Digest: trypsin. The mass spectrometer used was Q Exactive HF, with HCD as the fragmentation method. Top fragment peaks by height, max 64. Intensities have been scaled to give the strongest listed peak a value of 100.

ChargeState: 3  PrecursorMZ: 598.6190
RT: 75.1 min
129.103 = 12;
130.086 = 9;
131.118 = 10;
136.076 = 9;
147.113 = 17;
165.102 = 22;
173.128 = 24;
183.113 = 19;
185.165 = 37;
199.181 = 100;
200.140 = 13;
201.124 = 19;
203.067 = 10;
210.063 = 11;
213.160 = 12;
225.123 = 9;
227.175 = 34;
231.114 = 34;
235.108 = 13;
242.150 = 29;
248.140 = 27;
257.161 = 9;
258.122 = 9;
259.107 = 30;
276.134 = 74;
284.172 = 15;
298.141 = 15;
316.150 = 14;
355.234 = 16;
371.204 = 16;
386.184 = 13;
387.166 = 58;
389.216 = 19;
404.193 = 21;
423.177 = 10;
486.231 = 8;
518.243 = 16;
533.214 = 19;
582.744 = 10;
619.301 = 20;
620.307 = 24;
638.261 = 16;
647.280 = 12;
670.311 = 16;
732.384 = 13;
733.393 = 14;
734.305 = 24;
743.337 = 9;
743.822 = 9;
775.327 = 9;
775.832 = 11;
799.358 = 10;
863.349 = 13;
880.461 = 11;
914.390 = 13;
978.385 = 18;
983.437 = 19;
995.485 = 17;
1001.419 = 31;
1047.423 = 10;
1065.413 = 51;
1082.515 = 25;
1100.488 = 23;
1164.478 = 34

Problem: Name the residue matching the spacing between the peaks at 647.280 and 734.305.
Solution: A residue mass of 87.032, that of serine (S), matches the observed gap of 87.025.

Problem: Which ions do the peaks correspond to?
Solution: 147.113: y1 +K; 284.172: y2 +H; 371.204: y3 +S; 518.243: y4 +M[Oxidation]; 647.280: y5 +E; 734.305: y6 +S; 863.349: y7 +E; 978.385: y8 +D; 1065.413: y9 +S; 533.214: y9^2+; 1164.478: y10 +V; 582.744: y10^2+; 227.175: b2 +IL; 355.234: b3 +Q; 129.103: y1-H2O; 130.086: y1-NH3; 670.311: y6-CH4SO; 799.358: y7-CH4SO; 423.177: y7-H2O^2+; 914.390: y8-CH4SO; 1001.419: y9-CH4SO; 1100.488: y10-CH4SO; 638.261: y11-NH3^2+; 775.327: y13-H2O^2+; 775.832: y13-NH3^2+; 199.181: a2; 404.193: int(QFQ)

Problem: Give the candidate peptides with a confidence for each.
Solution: ILQFQVSDESEM[Oxidation]SHK
Confidence: confident
Another precursor seems to contribute: LSDFLTENQK (2+, m/z 597.81): 201.124: b2; 316.150: b3; 389.216: y3; 619.301: y5; 732.384: y6